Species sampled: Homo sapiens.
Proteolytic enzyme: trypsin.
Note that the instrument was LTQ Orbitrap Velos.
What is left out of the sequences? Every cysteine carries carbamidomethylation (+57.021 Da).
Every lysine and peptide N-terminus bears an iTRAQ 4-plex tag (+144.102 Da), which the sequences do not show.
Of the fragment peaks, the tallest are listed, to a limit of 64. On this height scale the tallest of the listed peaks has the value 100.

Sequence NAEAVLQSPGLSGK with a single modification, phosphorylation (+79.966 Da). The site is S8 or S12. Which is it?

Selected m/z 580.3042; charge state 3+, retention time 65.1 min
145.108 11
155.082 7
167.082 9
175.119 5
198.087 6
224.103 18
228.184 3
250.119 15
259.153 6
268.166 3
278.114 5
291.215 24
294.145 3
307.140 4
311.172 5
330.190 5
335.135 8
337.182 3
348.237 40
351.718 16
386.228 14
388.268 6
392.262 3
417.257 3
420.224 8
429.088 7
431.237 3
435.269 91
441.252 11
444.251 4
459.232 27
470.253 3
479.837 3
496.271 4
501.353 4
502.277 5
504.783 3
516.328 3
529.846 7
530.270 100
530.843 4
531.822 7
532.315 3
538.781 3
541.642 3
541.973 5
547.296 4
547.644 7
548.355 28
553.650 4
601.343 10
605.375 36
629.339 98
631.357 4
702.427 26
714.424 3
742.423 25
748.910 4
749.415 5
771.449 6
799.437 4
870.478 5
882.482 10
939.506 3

Ion evidence (y3 at 435.269, y4 at 548.355 and y5 at 605.375) fits S8, not S12. The answer is S8, corresponding to NAEAVLQS(+79.97)PGLSGK.

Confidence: 99%
Peak annotations: {"145.108": "intact tag", "155.082": "int. PG", "259.153": "b1", "268.166": "int. PGL", "291.215": "y1", "330.190": "b2", "348.237": "y2", "351.718": "y6²⁺", "386.228": "y7-H3PO4²⁺", "417.257": "y3-H2O", "431.237": "a3", "435.269": "y3", "459.232": "b3", "502.277": "a4", "530.270": "b4", "547.644": "prec-H3PO4³⁺", "548.355": "y4", "601.343": "a5", "605.375": "y5", "629.339": "b5", "702.427": "y6", "714.424": "a6", "742.423": "b6", "771.449": "y7-H3PO4", "870.478": "b7", "939.506": "b8-H3PO4"}